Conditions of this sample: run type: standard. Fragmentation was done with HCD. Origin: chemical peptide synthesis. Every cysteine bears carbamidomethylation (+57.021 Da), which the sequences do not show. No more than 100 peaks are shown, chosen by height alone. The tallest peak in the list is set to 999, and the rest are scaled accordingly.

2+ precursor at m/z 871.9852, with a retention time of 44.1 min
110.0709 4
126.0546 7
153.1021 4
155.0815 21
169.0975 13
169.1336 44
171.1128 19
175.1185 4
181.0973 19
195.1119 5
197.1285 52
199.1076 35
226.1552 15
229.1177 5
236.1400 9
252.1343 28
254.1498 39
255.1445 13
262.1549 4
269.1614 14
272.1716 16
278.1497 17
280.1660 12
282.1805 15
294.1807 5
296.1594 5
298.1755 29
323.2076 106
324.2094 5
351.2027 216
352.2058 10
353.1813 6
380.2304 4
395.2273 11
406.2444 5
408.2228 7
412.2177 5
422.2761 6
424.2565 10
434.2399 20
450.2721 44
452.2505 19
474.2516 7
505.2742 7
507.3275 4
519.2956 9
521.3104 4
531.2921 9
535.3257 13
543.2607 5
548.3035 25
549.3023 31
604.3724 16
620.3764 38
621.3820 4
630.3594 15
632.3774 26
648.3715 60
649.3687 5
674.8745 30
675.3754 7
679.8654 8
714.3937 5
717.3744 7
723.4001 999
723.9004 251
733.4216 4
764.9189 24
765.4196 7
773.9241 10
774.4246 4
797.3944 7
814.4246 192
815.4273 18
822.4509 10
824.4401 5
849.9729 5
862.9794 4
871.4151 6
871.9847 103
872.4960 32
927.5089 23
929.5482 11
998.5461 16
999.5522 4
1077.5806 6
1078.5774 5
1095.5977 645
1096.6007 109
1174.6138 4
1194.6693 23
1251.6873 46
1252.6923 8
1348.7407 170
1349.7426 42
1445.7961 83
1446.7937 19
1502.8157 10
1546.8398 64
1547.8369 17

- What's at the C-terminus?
  R, that is, arginine.

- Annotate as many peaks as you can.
  175.1185 → y1+
272.1716 → y2+
474.2516 → y4+
717.3744 → y7+
814.4246 → y8+
927.5089 → y9+
998.5461 → y10+
1095.5977 → y11+
548.3035 → y11++
1194.6693 → y12+
1251.6873 → y13+
1348.7407 → y14+
674.8745 → y14++
1445.7961 → y15+
723.4001 → y15++
1546.8398 → y16+
773.9241 → y16++
822.4509 → y17++
197.1285 → b2+
298.1755 → b3+
395.2273 → b4+
549.3023 → b6+
648.3715 → b7+
929.5482 → b10+
255.1445 → y2-NH3+
797.3944 → y8-NH3+
1077.5806 → y11-H2O+
714.3937 → y15-H2O++
764.9189 → y16-H2O++
280.1660 → b3-H2O+
531.2921 → b6-H2O+
630.3594 → b7-H2O+
169.1336 → a2+
521.3104 → a6+
620.3764 → a7+
862.9794 → precursor-H2O++
871.9847 → precursor++
155.0815 → internal PG
169.0975 → internal PA
171.1128 → internal VA
181.0973 → internal PT-H2O
195.1119 → internal PP
199.1076 → internal PT
252.1343 → internal PPG
254.1498 → internal PGV
278.1497 → internal PTP-H2O
282.1805 → internal PAI
296.1594 → internal PTP
351.2027 → internal PPGV
353.1813 → internal TPPG
412.2177 → internal PGSVA
519.2956 → internal PPGVPA
535.3257 → internal PGVPAI
543.2607 → internal PGSVAM
352.2058 → internal PPGV isotope
621.3820 → a7+ isotope
649.3687 → b7+ isotope
675.3754 → y14++ isotope
723.9004 → y15++ isotope
765.4196 → y16-H2O++ isotope
774.4246 → y16++ isotope
815.4273 → y8+ isotope
999.5522 → y10+ isotope
1078.5774 → y11-H2O+ isotope
1096.6007 → y11+ isotope
1252.6923 → y13+ isotope
1349.7426 → y14+ isotope
1446.7937 → y15+ isotope
1547.8369 → y16+ isotope

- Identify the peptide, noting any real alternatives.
  VPTPPGVPAIPGSVAMPR 0.99

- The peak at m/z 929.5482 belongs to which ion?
  At m/z 929.5482: b10+, corresponding to the first 10 residues (VPTPPGVPAI), charge 1+.

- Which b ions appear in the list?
  b2, b3, b4, b6, b7 and b10.

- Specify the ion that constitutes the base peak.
  It is y15++ at m/z 723.4001: the last 15 residues (PPGVPAIPGSVAMPR), charge 2+.

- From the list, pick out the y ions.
  y1, y2, y4, y7, y8, y9, y10, y11, y12, y13, y14, y15, y16 and y17.